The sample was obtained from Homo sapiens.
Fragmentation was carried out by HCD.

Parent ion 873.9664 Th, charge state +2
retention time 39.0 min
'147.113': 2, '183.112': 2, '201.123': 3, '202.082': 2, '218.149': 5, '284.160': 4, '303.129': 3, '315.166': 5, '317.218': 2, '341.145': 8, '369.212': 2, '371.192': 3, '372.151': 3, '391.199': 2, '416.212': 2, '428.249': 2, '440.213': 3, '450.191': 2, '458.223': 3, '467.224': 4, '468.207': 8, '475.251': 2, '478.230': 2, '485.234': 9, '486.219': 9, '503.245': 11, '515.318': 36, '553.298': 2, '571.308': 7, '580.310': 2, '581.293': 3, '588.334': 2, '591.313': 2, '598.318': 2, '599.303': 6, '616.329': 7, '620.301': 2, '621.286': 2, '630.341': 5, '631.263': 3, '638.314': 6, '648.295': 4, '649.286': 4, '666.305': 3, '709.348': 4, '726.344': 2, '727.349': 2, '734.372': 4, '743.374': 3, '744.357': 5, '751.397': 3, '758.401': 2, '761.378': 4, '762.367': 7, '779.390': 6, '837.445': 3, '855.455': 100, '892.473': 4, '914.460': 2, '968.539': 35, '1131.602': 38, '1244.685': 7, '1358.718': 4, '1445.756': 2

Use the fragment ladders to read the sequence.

Since the precursor at m/z 873.9664 has charge 2+, its neutral mass is 1745.918 Da.

y series read C-terminus first; origin at water plus a proton (19.018):
y1 147.113: +128.095 = K
y2 218.149: +71.036 = A
y3 317.218: +99.069 = V
y5 515.318: +198.100 = a gap consistent with P + T
y6 630.341: +115.023 = D
y7 758.401: +128.060 = Q
y8 855.455: +97.054 = P
y9 968.539: +113.084 = L/I
y10 1131.602: +163.063 = Y
y11 1244.685: +113.083 = L/I
y12 1358.718: +114.033 = N
y13 1445.756: +87.038 = S
Beyond the last y ion, up to the whole peptide (MH+): 301.17 = a stretch of undetermined residues

The b series goes from the N-terminus, and its starting value is a proton (1.007):
b2 201.123: +200.116 = a gap consistent with L/I + S, or T + V
b? 503.245: +302.122 = a stretch of undetermined residues
b? 616.329: +113.084 = L/I
b? 779.390: +163.061 = Y
b? 892.473: +113.083 = L/I

Across the two ladders, b 201.123 to the complement of y 1445.756: 101.05 = T

The steps fix (200.116 Da)TSNLYLPQD(198.100 Da)VAK, where a mass stands for residues that they leave open. L = Leu or Ile.

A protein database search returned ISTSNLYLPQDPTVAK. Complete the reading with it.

IS weighs 200.116, for the gap of 200.116.
PT weighs 198.100, for the gap of 198.100.
Total: 1745.920 Da calculated, 1745.918 Da from the precursor.

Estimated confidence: 99%
Ions assigned: 855.455 = y8 | 1131.602 = y10 | 515.318 = y5 | 968.539 = y9 | 503.245 = b5 | 485.234 = b5-18 | 486.219 = b5-17 | 341.145 = internal-PQD | 1244.685 = y11 | 762.367 = b7-17 | 616.329 = b6 | 599.303 = b6-17 | 638.314 = internal-PQDPTV | 779.390 = b7 | 218.149 = y2 | 315.166 = internal-SNL | 630.341 = y6 | 761.378 = b7-18 | 892.473 = b8 | 284.160 = b3-18 | 1358.718 = y12 | 751.397 = a7 | 201.123 = b2 | 371.192 = b4-18 | 303.129 = internal-TSN | 837.445 = y8-18 | 416.212 = internal-TSNL | 598.318 = b6-18 | 317.218 = y3 | 183.112 = b2-18 | 202.082 = internal-SN | 369.212 = internal-PTVA | 1445.756 = y13 | 391.199 = internal-NLY | 478.230 = internal-SNLY | 588.334 = a6 | 758.401 = y7 | 147.113 = y1 | 475.251 = a5